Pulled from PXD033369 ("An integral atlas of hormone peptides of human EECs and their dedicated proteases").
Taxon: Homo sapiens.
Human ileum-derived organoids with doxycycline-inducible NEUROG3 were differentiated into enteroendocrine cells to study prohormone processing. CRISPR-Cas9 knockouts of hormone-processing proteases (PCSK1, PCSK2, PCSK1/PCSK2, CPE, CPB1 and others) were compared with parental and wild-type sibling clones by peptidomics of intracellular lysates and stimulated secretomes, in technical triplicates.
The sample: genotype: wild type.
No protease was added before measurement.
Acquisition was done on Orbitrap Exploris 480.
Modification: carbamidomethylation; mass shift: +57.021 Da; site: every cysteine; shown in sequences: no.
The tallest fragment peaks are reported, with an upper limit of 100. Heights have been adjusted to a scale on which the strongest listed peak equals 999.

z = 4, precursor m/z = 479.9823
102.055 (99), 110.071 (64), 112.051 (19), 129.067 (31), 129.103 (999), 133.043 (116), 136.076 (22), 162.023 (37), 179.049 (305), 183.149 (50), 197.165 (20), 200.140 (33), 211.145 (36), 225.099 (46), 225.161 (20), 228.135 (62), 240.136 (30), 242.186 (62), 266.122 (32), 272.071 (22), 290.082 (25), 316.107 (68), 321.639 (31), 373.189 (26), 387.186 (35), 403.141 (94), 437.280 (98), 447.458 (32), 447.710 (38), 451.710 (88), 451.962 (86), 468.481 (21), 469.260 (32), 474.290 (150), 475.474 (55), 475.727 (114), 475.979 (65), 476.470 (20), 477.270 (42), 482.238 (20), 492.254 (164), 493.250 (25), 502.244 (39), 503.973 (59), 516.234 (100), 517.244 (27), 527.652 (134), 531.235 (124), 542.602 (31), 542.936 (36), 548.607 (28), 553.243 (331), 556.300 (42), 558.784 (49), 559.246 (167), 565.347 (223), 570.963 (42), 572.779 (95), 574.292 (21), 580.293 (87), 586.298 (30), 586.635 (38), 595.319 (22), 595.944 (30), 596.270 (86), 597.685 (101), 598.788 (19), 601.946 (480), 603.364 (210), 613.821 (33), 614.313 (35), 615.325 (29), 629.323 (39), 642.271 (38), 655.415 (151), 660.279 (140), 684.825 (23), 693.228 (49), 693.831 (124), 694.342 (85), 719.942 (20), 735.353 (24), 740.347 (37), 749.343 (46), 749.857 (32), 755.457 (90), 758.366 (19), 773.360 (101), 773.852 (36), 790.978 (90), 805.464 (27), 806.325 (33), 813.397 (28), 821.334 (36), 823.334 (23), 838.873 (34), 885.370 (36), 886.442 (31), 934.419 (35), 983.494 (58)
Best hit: LKECCDKPLLEKSHC (prob. 99%)
Monoisotopic mass: 1915.8954 Da; Mass error: +2.4 ppm; Intensity explained: 43%; Bond coverage: 13 of 14; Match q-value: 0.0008; From protein: Albumin (ALB, P02769); Position in protein: 298-312; Protein's organism: Bos taurus; Measured neutral mass: 1915.900 Da; Residues whose order the peaks leave open: none
Fragment matches: y14+++ = 601.946 | y1+ = 179.049 | y13+++ = 559.246 | y8++ = 492.254 | y5+ = 660.279 | y4+ = 531.235 | b11++ = 693.831 | immonium C(cam) = 133.043 | precursor-NH3++++ = 475.727 | y6+ = 773.360 | b8++ = 516.234 | immonium E = 102.055 | b9++ = 572.779 | y3+ = 403.141 | y14++++ = 451.710 | b14+++ = 580.293 | y14++++ isotope = 451.962 | y2+ = 316.107 | precursor-NH3++++ isotope = 475.979 | immonium H = 110.071 | b2+ = 242.186 | y8+ = 983.494 | precursor-H2O++++ = 475.474 | y9++ = 556.300 | b10++ = 629.323 | y5-H2O+ = 642.271 | y12++ = 773.852 | y6++ = 387.186 | b7+ = 934.419 | y10++ = 613.821 | b6+ = 806.325 | y4++ = 266.122 | y7+ = 886.442 | y5-H2O++ = 321.639 | b11-H2O++ = 684.825 | b2-NH3+ = 225.161 | EKSH internal = 482.238